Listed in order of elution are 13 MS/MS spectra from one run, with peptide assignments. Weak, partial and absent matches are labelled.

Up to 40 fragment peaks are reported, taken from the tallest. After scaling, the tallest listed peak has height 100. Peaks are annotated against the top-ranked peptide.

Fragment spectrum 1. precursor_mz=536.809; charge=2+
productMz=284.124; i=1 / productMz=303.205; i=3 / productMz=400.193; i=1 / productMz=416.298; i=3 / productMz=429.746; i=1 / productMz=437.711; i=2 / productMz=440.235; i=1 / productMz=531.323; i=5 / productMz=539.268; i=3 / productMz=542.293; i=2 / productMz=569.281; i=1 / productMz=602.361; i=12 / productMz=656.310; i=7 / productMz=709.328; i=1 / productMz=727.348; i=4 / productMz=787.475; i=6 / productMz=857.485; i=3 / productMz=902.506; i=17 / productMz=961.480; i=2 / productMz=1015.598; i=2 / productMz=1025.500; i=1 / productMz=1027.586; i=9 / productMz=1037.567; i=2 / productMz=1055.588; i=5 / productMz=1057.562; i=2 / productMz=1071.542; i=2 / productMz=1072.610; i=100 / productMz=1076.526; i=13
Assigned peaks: 416.298: y3 | 531.323: y4 | 602.361: y5 | 787.475: y6 | 902.506: y7 | 1015.598: y8 | 542.293: b5 | 1072.610: precursor
Proposed sequence: GIDK[Carbamidomethyl]ADIKR
Reliability: 75%
Close rivals: another sequence or form (25%)

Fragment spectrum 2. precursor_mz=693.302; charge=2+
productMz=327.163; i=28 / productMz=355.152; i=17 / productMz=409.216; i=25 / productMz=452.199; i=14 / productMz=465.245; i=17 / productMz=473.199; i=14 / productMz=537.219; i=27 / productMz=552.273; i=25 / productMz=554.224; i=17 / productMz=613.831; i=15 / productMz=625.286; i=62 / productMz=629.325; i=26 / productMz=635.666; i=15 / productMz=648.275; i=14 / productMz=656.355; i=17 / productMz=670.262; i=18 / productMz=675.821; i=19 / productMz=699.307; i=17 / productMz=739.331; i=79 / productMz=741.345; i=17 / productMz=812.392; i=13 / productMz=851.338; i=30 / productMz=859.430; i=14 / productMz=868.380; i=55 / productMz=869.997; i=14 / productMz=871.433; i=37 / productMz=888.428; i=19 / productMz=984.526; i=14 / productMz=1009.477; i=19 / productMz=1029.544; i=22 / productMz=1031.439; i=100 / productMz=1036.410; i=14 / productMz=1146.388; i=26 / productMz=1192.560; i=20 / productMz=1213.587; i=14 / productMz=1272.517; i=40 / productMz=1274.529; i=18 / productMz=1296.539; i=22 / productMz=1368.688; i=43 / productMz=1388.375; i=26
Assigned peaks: 409.216: y3 | 625.286: y5 | 739.331: y6 | 868.380: y7 | 1031.439: y8 | 1272.517: y11 | 355.152: b4 | 851.338: y7-NH3 | 327.163: a4
Proposed sequence: IN[Ammonia-loss]GSYENSESFR
Reliability: 70%
Close rivals: another sequence or form (30%)

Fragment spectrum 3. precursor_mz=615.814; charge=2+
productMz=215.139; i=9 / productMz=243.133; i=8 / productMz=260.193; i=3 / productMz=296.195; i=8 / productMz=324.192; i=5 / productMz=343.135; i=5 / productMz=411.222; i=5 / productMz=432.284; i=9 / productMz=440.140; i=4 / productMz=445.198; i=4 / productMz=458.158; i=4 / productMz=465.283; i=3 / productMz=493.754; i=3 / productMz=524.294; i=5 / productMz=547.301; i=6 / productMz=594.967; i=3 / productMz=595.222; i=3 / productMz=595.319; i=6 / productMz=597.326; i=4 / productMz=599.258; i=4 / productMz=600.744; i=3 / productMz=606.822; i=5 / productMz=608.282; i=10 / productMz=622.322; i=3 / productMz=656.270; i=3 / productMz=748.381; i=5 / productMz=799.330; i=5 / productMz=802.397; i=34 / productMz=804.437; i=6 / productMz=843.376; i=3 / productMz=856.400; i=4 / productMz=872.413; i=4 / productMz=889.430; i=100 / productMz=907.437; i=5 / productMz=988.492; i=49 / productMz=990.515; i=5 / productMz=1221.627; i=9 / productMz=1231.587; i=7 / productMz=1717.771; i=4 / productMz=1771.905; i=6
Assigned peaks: 260.193: y2 | 432.284: y4 | 547.301: y5 | 802.397: y8 | 889.430: y9 | 988.492: y10 | 243.133: b2 | 872.413: y9-NH3 | 324.192: b3-H2O | 411.222: b4-H2O | 215.139: a2
Proposed sequence: ELVSN[Ammonia-loss]GTDATLK
Reliability: 70%
Close rivals: another sequence or form (30%)

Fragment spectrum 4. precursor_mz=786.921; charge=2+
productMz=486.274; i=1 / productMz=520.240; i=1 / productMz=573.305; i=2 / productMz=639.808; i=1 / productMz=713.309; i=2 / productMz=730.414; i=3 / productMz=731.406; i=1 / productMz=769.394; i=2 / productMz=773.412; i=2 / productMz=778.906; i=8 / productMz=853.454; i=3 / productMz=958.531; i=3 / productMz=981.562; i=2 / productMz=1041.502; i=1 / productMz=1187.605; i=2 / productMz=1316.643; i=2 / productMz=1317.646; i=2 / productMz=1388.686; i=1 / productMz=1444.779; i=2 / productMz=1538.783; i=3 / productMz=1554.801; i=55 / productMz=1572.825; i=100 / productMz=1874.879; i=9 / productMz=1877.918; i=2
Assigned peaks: 853.454: y7 | 981.562: y8
Proposed sequence: ALGADYKHELLGER as its M+1 isotope
Reliability: 60%
Close rivals: another sequence or form (40%)

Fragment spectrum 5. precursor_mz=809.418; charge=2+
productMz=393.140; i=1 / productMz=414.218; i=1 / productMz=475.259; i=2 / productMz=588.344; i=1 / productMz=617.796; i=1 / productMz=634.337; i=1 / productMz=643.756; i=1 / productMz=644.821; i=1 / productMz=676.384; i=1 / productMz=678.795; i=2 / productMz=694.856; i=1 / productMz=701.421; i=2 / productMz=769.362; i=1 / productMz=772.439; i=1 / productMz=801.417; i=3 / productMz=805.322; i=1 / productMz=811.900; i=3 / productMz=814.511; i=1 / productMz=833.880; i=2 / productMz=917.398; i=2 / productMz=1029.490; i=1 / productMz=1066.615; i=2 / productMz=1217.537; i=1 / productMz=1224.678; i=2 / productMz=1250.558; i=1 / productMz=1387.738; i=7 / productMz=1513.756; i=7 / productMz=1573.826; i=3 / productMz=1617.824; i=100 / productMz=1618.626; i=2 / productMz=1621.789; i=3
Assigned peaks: 475.259: y5 | 588.344: y6 | 701.421: y7 | 814.511: y8 | 1066.615: y10 | 1224.678: y12 | 1387.738: y13 | 917.398: b8 | 1617.824: precursor
Proposed sequence: TEYSADHIIIATGAR
Reliability: 90%
Close rivals: nothing close

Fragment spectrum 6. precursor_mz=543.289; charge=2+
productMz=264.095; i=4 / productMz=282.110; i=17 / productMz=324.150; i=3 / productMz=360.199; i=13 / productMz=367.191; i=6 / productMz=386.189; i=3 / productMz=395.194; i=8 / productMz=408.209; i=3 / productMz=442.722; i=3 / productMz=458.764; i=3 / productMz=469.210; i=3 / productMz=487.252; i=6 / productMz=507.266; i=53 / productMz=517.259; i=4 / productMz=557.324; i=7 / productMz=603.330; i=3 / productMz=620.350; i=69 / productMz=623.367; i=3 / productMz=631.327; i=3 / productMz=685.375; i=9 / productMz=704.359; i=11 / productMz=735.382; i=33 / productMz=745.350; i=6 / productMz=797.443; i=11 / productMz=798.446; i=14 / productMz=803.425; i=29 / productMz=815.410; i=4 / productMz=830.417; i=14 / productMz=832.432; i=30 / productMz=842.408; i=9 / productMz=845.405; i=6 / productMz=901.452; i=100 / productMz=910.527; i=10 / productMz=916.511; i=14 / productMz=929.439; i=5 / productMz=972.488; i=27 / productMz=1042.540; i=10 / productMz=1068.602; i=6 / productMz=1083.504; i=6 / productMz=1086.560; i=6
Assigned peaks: 360.199: y3 | 507.266: y4 | 620.350: y5 | 735.382: y6 | 832.432: y7 | 901.452: y8 | 972.488: y9 | 603.330: y5-NH3 | 815.410: y7-NH3 | 408.209: y7-NH3++ | 442.722: y8-NH3++ | 282.110: internal S[Dehydrated]PD | 395.194: internal S[Dehydrated]PDI
Proposed sequence: LAS[Dehydrated]PDIFANR
Reliability: 90%
Close rivals: nothing close

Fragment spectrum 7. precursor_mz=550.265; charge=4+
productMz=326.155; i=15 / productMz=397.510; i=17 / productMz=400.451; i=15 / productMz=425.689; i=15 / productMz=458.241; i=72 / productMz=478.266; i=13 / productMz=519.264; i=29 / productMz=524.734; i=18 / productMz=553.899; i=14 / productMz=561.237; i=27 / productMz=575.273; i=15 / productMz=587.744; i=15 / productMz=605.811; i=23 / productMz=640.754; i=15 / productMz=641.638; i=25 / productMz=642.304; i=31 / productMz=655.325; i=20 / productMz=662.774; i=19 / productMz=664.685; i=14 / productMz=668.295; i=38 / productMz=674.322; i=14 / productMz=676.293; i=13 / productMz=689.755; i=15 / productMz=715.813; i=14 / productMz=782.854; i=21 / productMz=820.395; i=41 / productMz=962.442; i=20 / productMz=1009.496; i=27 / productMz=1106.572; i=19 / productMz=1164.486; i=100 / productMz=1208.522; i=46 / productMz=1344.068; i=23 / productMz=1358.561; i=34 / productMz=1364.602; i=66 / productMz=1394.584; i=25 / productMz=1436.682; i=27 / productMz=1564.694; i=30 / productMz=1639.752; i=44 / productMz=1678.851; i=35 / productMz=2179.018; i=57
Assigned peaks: none made
Proposed sequence: unidentified

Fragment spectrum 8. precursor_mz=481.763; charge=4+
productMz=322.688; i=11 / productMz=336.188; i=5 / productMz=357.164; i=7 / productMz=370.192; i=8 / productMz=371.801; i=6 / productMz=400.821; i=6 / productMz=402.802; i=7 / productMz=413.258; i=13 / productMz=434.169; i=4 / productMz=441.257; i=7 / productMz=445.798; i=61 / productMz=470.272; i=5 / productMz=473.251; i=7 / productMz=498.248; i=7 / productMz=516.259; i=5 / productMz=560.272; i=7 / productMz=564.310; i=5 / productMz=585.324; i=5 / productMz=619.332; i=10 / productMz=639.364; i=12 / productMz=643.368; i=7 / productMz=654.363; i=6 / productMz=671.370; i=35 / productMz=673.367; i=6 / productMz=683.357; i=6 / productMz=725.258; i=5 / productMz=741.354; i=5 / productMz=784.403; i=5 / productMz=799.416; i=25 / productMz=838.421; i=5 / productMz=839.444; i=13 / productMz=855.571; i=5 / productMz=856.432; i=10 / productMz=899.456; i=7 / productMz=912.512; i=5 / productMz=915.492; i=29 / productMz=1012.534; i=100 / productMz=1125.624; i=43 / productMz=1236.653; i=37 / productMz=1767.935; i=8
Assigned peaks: 915.492: y7 | 1012.534: y8 | 1125.624: y9 | 1767.935: y16 | 441.257: b5 | 671.370: b7 | 336.188: b7++ | 799.416: b8 | 912.512: b9 | 639.364: y5-NH3 | 1236.653: y10-NH3 | 643.368: a7
Proposed sequence: RVGGAT[Dehydrated]FQIPMQIRPDR
Reliability: 40%
Close rivals: another sequence or form (60%)

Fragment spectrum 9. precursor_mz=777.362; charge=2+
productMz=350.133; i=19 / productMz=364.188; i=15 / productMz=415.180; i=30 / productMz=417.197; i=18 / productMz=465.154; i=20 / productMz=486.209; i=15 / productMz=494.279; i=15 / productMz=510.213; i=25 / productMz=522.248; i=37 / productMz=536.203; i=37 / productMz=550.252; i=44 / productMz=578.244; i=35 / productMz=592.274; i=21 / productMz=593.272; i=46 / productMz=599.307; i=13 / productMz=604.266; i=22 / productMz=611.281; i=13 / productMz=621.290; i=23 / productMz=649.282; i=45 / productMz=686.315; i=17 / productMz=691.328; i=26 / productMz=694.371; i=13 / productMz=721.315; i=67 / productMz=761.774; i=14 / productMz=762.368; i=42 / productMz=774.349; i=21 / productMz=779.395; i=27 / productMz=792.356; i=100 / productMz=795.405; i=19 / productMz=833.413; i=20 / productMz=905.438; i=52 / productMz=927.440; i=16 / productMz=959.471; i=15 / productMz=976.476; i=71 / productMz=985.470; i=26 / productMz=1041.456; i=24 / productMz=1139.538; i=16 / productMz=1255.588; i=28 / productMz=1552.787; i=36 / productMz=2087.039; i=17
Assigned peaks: 592.274: y5 | 721.315: y6 | 792.356: y7 | 905.438: y8 | 976.476: y9 | 1139.538: y10 | 415.180: b4 | 578.244: b5 | 649.282: b6 | 762.368: b7 | 833.413: b8 | 774.349: y7-H2O | 550.252: a5 | 621.290: a6 | 350.133: internal DYA
Proposed sequence: ADIDYALAEAHTTY
Reliability: 90%
Close rivals: nothing close

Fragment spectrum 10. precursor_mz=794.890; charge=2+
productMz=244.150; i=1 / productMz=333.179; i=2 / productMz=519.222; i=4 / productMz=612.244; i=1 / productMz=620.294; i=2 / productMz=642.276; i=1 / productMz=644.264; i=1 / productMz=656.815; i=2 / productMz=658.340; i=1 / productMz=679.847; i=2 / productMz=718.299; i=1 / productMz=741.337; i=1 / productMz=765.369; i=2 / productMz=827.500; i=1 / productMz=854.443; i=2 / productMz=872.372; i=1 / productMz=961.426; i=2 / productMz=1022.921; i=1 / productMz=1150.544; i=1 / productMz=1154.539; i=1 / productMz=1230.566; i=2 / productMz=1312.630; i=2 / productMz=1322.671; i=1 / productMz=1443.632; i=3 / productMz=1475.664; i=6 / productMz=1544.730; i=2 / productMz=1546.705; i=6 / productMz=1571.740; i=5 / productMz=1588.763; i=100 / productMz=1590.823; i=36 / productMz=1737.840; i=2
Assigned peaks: 333.179: y3 | 620.294: y5 | 1154.539: y10 | 1312.630: y12 | 656.815: y12++ | 1475.664: y13 | 1588.763: precursor
Proposed sequence: IYASGENLVTWADK with a sodium ion in place of a proton (+21.982 Da) (unlocalised)
Reliability: 40%
Close rivals: another sequence or form (60%)

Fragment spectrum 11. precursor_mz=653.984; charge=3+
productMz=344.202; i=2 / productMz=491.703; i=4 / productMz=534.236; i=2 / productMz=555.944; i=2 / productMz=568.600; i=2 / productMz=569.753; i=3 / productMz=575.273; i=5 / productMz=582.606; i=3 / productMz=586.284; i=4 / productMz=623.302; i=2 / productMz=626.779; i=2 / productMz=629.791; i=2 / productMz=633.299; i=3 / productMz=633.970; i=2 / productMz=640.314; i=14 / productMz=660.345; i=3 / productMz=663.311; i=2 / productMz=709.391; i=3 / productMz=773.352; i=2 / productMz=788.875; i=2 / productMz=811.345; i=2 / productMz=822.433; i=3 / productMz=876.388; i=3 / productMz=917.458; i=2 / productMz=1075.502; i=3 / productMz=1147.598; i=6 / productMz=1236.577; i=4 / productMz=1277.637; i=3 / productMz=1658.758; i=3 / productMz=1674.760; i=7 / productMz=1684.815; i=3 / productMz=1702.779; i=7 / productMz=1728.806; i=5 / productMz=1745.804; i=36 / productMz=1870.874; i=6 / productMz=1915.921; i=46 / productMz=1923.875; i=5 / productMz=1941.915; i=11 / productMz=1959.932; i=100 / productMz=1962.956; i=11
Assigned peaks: 822.433: y7 | 586.284: y10++ | 773.352: y13++ | 1674.760: y14 | 1745.804: y15 | 582.606: y15+++ | 569.753: b10++ | 626.779: b11++ | 1684.815: b15 | 1728.806: y15-NH3 | 1959.932: precursor
Proposed sequence: TIAEDKMPDLNAFTIEK, carrying an aluminium ion in place of three protons (+23.958 Da) at an undetermined site
Reliability: 40%
Close rivals: another sequence or form (60%)

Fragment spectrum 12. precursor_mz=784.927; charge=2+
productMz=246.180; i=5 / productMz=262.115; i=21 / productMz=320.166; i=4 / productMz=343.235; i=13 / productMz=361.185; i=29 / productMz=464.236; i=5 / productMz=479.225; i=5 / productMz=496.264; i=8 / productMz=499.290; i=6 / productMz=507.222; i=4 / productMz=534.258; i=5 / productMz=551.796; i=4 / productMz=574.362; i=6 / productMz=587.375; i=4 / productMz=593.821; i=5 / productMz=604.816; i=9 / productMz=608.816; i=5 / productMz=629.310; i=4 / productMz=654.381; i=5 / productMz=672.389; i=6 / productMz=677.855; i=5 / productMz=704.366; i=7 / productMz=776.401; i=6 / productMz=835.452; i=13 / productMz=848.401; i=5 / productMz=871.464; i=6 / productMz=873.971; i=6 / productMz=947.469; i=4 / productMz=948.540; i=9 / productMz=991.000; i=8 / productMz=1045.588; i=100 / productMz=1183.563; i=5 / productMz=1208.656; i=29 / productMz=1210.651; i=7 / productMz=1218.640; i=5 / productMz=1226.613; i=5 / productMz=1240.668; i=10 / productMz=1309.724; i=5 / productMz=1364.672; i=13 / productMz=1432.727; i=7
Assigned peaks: 246.180: y2 | 343.235: y3 | 672.389: y6 | 835.452: y7 | 948.540: y8 | 1045.588: y9 | 1208.656: y10 | 262.115: b2 | 361.185: b3 | 1226.613: b10 | 654.381: y6-H2O | 507.222: b4-NH3 | 776.401: precursor-NH3++
Proposed sequence: FNVYPLYDITPVK
Reliability: 99%
Close rivals: nothing close

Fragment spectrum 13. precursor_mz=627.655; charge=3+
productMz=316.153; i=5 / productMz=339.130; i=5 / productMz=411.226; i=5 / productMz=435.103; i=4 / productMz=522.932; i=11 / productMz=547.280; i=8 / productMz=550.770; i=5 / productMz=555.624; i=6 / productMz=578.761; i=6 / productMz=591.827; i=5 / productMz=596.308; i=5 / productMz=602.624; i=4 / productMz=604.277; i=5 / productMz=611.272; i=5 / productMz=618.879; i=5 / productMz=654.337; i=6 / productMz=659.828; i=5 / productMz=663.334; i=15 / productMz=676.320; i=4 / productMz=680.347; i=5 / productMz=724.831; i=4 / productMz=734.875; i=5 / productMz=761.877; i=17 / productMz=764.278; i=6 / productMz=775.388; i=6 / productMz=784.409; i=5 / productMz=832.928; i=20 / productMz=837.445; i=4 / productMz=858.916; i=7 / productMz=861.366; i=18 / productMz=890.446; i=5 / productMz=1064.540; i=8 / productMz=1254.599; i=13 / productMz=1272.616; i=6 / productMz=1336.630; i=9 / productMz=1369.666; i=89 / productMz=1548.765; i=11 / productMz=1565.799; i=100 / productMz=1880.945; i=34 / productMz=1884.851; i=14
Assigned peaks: 1272.616: y11 | 1369.666: y12 | 734.875: y13++ | 1565.799: y14 | 832.928: y15++ | 555.624: y15+++ | 890.446: y16++ | 316.153: b3 | 861.366: b8 | 578.761: y10-NH3++ | 1254.599: y11-H2O | 676.320: y12-H2O++ | 1548.765: y14-NH3
Proposed sequence: TDVPVPVDVFNIADITK with a potassium ion in place of a proton (+37.956 Da); the site is not settled
Reliability: 40%
Close rivals: another sequence or form (60%)

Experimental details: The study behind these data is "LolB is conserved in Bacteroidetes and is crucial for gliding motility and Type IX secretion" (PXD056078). Sample organism: Flavobacterium johnsoniae. Outer membrane fractions of Flavobacterium johnsoniae wild type and lolA1 or lolB1 deletion strains grown in rich CYE medium were compared by label-free proteomics. The aim was to see which outer membrane proteins and lipoproteins, especially gliding and Type IX secretion components, depend on LolA1 and LolB1. Proteolysis was carried out with trypsin. Analysis was carried out on timsTOF Pro.